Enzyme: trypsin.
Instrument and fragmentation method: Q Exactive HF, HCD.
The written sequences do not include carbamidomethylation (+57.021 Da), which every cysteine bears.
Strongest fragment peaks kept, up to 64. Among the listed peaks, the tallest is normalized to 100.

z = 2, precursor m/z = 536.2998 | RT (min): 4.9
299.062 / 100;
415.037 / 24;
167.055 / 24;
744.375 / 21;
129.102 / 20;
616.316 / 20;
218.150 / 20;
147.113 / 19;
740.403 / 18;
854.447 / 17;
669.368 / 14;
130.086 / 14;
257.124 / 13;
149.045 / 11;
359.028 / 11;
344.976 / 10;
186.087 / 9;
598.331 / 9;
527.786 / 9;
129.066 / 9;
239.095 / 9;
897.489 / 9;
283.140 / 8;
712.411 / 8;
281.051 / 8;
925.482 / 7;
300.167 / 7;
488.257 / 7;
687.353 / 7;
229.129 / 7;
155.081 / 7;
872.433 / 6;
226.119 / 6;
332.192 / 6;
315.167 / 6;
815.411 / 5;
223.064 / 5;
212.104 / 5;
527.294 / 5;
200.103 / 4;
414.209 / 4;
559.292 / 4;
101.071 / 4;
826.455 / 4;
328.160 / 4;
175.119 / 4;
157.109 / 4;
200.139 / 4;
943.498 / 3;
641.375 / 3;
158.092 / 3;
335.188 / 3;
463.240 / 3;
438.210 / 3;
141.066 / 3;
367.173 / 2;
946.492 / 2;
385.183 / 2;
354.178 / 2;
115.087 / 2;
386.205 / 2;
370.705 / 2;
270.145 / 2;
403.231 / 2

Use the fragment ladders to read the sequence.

With m/z 536.2998 and charge 2+, the precursor has a neutral mass of 1070.585 Da.

Stepping through the y ions from the C-terminus, beginning from water plus a proton (19.018):
y1 147.113: +128.095 = K
y2 218.150: +71.037 = A
y3 332.192: +114.042 = N
y4 403.231: +71.039 = A
Subtract the last y ion from the whole peptide (MH+): 668.36 = a gap (residues unknown)

b-ion series, N-terminus onward, starting at 1.007 (a proton):
b? 414.209: +413.202 = a gap (residues unknown)
b? 527.294: +113.085 = L/I
b? 598.331: +71.037 = A
b? 669.368: +71.037 = A
b? 740.403: +71.035 = A
b? 854.447: +114.044 = N
b? 925.482: +71.035 = A
End of the b ladder to MH+ - H2O: 128.10 = K

Reading, N- to C-terminus: <413.202>LAAANAK (unresolved stretches are given as masses). I and L are not distinguished.

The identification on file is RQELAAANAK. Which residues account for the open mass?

Gap 413.202 -> RQE (413.202)
The peptide's calculated mass is 1070.583 Da.

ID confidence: 99%
Assignments:
- y1+, 147.113
- y2+, 218.150
- y3+, 332.192
- y4+, 403.231
- b3+, 414.209
- b4+, 527.294
- b5+, 598.331
- b6+, 669.368
- b6++, 335.188
- b7+, 740.403
- b7++, 370.705
- b8+, 854.447
- b9+, 925.482
- y1-H2O+, 129.102
- y1-NH3+, 130.086
- y2-H2O+, 200.139
- y3-NH3+, 315.167
- y4-NH3+, 386.205
- a6+, 641.375
- a7+, 712.411
- a8+, 826.455
- a9+, 897.489
- precursor-NH3++, 527.786
- internal AAN, 257.124
- internal AAAN, 328.160
- Q immonium, 101.071